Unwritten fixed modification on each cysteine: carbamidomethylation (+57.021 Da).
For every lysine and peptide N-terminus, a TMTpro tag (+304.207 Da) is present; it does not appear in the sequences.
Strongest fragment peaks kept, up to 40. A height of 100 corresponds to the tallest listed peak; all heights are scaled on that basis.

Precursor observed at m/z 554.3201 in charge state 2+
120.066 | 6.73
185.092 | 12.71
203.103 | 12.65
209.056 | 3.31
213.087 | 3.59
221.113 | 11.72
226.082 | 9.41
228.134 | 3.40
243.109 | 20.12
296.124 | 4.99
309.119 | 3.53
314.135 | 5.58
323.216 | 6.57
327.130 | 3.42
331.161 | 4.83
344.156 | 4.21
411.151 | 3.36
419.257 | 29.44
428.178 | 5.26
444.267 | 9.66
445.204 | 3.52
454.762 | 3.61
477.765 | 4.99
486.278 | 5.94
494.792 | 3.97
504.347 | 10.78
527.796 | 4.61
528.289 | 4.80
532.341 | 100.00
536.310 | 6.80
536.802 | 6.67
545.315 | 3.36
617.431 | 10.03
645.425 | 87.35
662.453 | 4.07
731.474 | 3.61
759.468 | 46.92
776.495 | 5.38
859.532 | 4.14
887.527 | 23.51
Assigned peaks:
y1 +T 120.066
y2 +T 221.113
b1 +N 419.257
b2 +L 532.341
b3 +I 645.425
b4 +N 759.468
b5 +Q 887.527
y2-18 203.103
y3-18 331.161
y4-18 445.204
a2 504.347
a3 617.431
a4 731.474
a5 859.532
prec-18(2+) 545.315
IN internal 228.134
NQ internal 243.109
NQT internal 344.156
First choice: NLINQTT
Est. probability: 99%
Calculated monoisotopic mass: 1106.6256 Da
Error: +0.0 ppm
Explained intensity: 76%
Neutral mass: 1106.626 Da
Specificity: one end was not made by the enzyme

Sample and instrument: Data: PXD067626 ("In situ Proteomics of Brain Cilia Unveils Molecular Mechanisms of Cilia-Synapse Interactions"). The origin of the sample is Mus musculus. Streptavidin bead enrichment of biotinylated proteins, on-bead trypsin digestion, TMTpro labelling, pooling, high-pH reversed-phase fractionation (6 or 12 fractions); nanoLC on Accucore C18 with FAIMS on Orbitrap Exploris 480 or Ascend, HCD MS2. The sample: extract: streptavidin-enriched biotinylated proteins; fraction: fraction 5. Enzyme used for proteolysis: trypsin. Fragmentation was done with HCD.